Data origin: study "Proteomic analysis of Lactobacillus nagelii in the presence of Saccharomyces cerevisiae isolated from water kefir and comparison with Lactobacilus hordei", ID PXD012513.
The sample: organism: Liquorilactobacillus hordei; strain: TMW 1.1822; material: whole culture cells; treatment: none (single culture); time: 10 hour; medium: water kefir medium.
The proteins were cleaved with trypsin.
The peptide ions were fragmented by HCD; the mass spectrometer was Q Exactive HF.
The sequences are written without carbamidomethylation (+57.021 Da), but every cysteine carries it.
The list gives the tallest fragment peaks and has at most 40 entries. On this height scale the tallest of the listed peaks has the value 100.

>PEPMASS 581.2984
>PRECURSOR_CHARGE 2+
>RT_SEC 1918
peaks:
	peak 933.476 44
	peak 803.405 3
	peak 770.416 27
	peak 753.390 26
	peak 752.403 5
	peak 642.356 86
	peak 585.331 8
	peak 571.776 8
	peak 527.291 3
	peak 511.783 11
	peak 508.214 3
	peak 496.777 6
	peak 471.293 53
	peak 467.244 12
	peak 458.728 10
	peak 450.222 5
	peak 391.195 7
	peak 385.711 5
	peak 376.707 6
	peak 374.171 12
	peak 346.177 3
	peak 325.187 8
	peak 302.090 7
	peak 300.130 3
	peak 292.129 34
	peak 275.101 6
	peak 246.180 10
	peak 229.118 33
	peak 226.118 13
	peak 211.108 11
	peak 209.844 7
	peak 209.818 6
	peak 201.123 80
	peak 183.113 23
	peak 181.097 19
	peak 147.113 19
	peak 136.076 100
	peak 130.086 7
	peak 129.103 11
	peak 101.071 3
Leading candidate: EVYQGNPQVK 0.99
PTMs: none; Theoretical neutral mass: 1160.5826 Da; Error: -0.3 ppm; Intensity explained: 84%; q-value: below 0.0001; Protein: 3'-5' exonuclease (BSQ49_03405, A0A3Q8CBP4); Residues: 75-84; Protein's organism: Liquorilactobacillus hordei
Marked peaks:
- 101.071: imm Q
- 129.103: y1-H2O
- 130.086: y1-NH3
- 136.076: imm Y
- 147.113: y1
- 201.123: a2
- 211.108: b2-H2O
- 226.118: internal PQ
- 229.118: b2
- 246.180: y2
- 292.129: internal YQ
- 300.130: internal QGN
- 325.187: internal PQV
- 374.171: b3-H2O
- 385.711: y7++
- 391.195: internal VYQ
- 458.728: y8-NH3++
- 467.244: y8++
- 471.293: y4
- 585.331: y5
- 642.356: y6
- 753.390: y7-NH3
- 770.416: y7
- 933.476: y8